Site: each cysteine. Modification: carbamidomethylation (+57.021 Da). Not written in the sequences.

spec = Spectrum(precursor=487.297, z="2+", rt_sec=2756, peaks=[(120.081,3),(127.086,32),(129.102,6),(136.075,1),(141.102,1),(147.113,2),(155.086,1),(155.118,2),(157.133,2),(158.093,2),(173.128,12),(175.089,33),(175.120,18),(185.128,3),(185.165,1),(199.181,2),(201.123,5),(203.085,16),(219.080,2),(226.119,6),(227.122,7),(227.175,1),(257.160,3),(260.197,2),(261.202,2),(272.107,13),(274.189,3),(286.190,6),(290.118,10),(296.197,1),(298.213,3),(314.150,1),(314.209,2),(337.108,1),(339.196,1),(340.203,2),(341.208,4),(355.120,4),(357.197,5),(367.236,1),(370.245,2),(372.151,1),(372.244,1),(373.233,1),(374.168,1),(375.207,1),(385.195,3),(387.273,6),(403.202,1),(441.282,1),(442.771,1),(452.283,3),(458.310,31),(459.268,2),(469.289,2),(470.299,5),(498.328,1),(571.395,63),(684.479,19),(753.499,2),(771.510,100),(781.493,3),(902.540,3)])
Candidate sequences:
1. AMSIIALVR: 0.99
Molecular formula: C43H80N12O11S | Calculated monoisotopic mass: 972.5790 Da | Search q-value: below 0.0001
Ions assigned:
ion	m/z
internal-IA-CO	157.13
y1-NH3+	158.09
internal-SI-CO	173.13
a2+	175.09
y1+	175.12
internal-IA	185.13
internal-II-CO	199.18
internal-SI	201.12
b2+	203.09
internal-MS	219.08
internal-II	227.18
y2-NH3+	257.16
b3-H2O+	272.11
y2+	274.19
b3+	290.12
internal-SII-H2O	296.20
internal-IIA	298.21
internal-SII	314.21
y3-NH3+	370.25
a4+	375.21
b4-H2O+	385.20
y3+	387.27
b4+	403.20
y4-NH3+	441.28
y8-H2O++	442.77
y4+	458.31
y5+	571.40
y6+	684.48
y7-H2O+	753.50
y7+	771.51

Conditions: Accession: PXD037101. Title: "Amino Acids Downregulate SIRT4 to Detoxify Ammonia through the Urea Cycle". Species sampled: Mus musculus. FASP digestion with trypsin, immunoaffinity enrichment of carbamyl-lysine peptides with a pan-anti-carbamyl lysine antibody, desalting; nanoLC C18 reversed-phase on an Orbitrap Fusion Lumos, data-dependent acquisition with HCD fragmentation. Recorded for this sample: material: liver; extract: carbamyl-lysine peptide immunoenrichment. The protease here was trypsin. Which instrument and fragmentation? Orbitrap Fusion Lumos and HCD.